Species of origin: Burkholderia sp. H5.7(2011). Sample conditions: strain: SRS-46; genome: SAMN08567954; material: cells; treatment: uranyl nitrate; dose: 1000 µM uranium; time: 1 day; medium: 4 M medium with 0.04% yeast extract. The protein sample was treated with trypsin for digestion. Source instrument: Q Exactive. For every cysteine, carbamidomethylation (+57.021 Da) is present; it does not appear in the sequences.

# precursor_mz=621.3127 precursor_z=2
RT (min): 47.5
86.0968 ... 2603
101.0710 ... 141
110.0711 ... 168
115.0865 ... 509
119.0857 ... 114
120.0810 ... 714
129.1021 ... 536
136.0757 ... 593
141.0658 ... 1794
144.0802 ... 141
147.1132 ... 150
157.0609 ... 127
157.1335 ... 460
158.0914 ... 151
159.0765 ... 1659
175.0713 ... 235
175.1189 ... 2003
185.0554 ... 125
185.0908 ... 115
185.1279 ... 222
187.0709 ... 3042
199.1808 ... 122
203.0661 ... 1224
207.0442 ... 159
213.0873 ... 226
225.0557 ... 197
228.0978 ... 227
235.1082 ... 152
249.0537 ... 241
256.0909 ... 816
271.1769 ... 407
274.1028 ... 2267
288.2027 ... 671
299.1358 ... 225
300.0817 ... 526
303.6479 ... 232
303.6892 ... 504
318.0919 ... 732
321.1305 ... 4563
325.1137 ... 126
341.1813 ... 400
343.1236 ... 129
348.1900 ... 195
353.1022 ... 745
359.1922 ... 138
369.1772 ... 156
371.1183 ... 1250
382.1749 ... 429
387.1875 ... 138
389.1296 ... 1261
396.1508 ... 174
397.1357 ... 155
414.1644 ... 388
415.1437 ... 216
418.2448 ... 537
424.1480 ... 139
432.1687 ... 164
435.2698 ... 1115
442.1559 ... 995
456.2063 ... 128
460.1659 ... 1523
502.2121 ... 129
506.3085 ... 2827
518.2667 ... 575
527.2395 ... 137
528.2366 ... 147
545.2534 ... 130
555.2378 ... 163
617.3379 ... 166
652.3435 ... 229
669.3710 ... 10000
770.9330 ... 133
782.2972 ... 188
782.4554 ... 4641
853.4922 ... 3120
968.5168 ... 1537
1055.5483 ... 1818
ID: ADSDAIFAYLR [99%]
Modifications: none; Formula: C56H84N14O18; Theoretical neutral mass: 1240.6088 Da; Intensity explained: 70%; Bond coverage: 7 of 10; Precursor neutral mass: 1240.611 Da; Order not fixed by the main ion series: A1-D2, F7-Y9
Marked peaks:
mz,ion
86.0968,imm. L/I
120.0810,imm. F
136.0757,imm. Y
157.1335,int AI-28
158.0914,y1-17
159.0765,a2
175.0713,int DS-28
175.1189,y1
185.0554,int DS-18
185.1279,int AI
187.0709,b2
203.0661,int DS
235.1082,int AY
256.0909,b3-18
271.1769,y2-17
274.1028,b3
288.2027,y2
300.0817,int DSD-18
318.0919,int DSD
348.1900,int AYL
371.1183,b4-18
382.1749,int FAY
387.1875,int SDAI
389.1296,b4
432.1687,a5
442.1559,b5-18
460.1659,b5
555.2378,b6-18
652.3435,y5-17
669.3710,y5
782.4554,y6
853.4922,y7
968.5168,y8
1055.5483,y9